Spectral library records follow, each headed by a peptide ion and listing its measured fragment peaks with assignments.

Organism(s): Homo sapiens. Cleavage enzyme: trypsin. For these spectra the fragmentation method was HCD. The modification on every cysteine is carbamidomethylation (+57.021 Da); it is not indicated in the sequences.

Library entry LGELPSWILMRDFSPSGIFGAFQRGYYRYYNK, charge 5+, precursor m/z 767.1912
268.166 40
272.157 90 a_3
274.119 51 internal SW
300.155 999 b_3
327.203 50
353.161 110 internal PSW-H2O
367.235 50
371.172 139 internal PSW
385.245 142 a_4
413.240 212 b_4
456.262 51
484.254 83 internal LPSW
494.295 56
500.261 57
504.321 38
559.794 66
597.336 59 internal PSWIL
611.633 101 y_14+++
617.305 76
630.331 42
684.942 54
685.146 53
685.345 40
709.356 38
729.697 239 y_18+++
737.862 45
738.369 58
750.370 43
758.703 64 y_19+++
779.374 73 y_11++
791.470 45
814.915 49 y_12++
815.416 56 y_12++ M+1
823.913 40
832.429 39
835.406 53
843.413 286 y_13++
851.436 77
851.673 104
852.897 104
855.674 166
855.926 523
856.179 637
871.439 38
883.497 42
884.201 71
884.453 96
898.432 79
898.781 40
899.102 39
906.518 40
908.440 54 y_14-NH3++
916.948 432 y_14++
917.448 529 y_14++ M+1
936.783 49
941.794 81 y_23+++
942.780 92
973.478 115 y_15++
979.486 228 y_24+++
985.492 66
986.480 45
987.578 74
993.492 41 y_16-NH3++
999.507 48
1002.004 197 y_16++
1011.837 40
1017.184 206 y_25+++
1021.500 42
1031.507 37
1036.842 43
1045.516 177 y_17++
1047.535 43
1049.520 70
1065.848 42
1073.539 38
1074.203 53
1079.208 134 y_26+++
1079.538 340 y_26+++ M+1
1085.534 43 y_18-NH3++
1094.043 356 y_18++
1098.544 49
1102.546 47 b_20++
1104.540 38
1106.544 43
1108.215 233 y_27+++
1112.206 47
1134.898 38
1135.215 43
1135.567 50
1136.555 63
1137.555 111 y_19++
1140.568 209 y_28+++
1146.578 52
1147.579 88
1178.594 53
1215.613 68
1233.609 294
1254.739 67
1474.718 64
1475.708 74
How sure: near certain

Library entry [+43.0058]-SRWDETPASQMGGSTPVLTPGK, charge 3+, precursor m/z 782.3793
169.097 43 internal PA
169.133 41 internal PV-CO
185.092 21
186.124 51 y_2-H2O
197.130 23 internal PV
198.088 22 internal SQ-H2O
204.135 105 y_2
216.098 45 internal SQ
226.118 27
238.119 111 internal PAS-H2O
256.129 48 internal PAS
257.128 21
265.645 22
273.156 33
284.086 21
301.187 615 y_3
310.212 55 internal PVL
335.129 27
347.234 29
356.226 33 y_7++
358.213 32
358.424 27
366.178 128
384.188 140 internal PASQ
393.250 90
400.667 34 b_6-H2O++
402.234 265 y_4
411.261 100 internal TPVL
444.205 28
449.199 45 b_7-H2O++
474.036 23
493.723 30 b_8++
497.312 53 y_5-H2O
515.315 46 y_5
516.327 29
537.231 33 b_9++
537.739 36
547.393 24
576.326 36
588.252 97 b_4
592.756 31 b_10-NH3++
594.368 32
601.274 38 b_10++
602.624 36
603.304 32
618.299 32
629.266 33
656.353 36
657.781 29 b_11-H2O++
666.786 60 b_11++
667.291 98 b_11++ M+1
668.328 36
673.855 32
677.356 35
682.316 31
695.371 112
710.394 31
711.440 396 y_7
717.291 208 b_5
752.376 40
773.110 39
774.319 120
778.871 46
790.348 42 a_6
797.391 35
800.332 221 b_6-H2O
806.197 39
818.341 999 b_6
830.386 41
844.419 57
880.441 56
899.517 108 y_9
903.445 121
903.931 44
919.443 39
943.425 48
956.543 210 y_10
958.451 43
962.655 45
962.856 40
971.458 48
973.142 45
973.477 104
973.789 82
977.538 46
986.432 373 b_8
988.445 39
1013.564 777 y_11
1043.439 43
1049.538 48
1055.457 141 b_9-H2O
1073.454 184 b_9
1136.589 110
1144.609 217 y_12
1174.541 42
1184.521 40
1201.523 397 b_10
1234.664 114
1291.695 244
1634.700 119 b_15
How sure: near certain

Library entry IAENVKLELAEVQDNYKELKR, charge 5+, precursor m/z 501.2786
101.072 171 immonium Q
102.056 587 immonium E
110.072 98
120.081 799
129.103 999
130.086 100
136.076 435 immonium Y
147.113 203
155.118 99
157.134 404 a_2
159.092 144
165.102 123
169.134 96
173.092 266
175.119 373 y_1
183.113 239
183.149 149
185.129 383 b_2
185.165 151
187.145 150
197.129 122
199.181 160
200.140 760 y_3-NH3++
201.087 323
201.123 175
211.144 82
213.160 82
215.139 123
228.134 241
233.165 243
243.134 104
244.093 101
261.160 91
314.170 86 b_3
342.724 366
344.723 99
393.207 110
397.747 85
414.197 112 internal AENV
416.297 101 y_3
418.753 81 y_6++
431.569 123 y_10+++
435.259 83
449.256 169 b_8++
454.291 89
468.581 94
468.914 107
475.773 175 y_7++
476.276 209 y_7++ M+1
480.256 196
484.318 149
485.266 146
488.321 160
491.797 80
493.774 140
498.264 87 y_12+++
506.293 100
527.284 113 b_5
528.316 94 y_4-NH3
533.289 553 y_8++
535.822 129
540.977 112
545.340 147 y_4
555.350 95
560.303 148
569.987 277
579.798 90
580.296 111
584.867 161
588.312 332 y_9-H2O++
588.807 835 y_9-NH3++
593.669 543
597.317 727 y_9++
605.347 121
606.338 82
612.831 225
613.338 300
629.330 110
634.395 90
646.852 671 y_10++
659.698 84
673.393 198
684.444 635
695.401 86
702.373 243 y_11-H2O++
702.856 175 y_11-NH3++
711.373 405 y_11++
730.402 153 y_18+++
742.404 278
746.892 195 y_12++
747.396 285 y_12++ M+1
784.420 216
786.477 134
810.961 157
868.442 85
889.456 87
897.505 288 b_8
967.462 127
1010.581 101 b_9
1065.559 89 y_8
How sure: near certain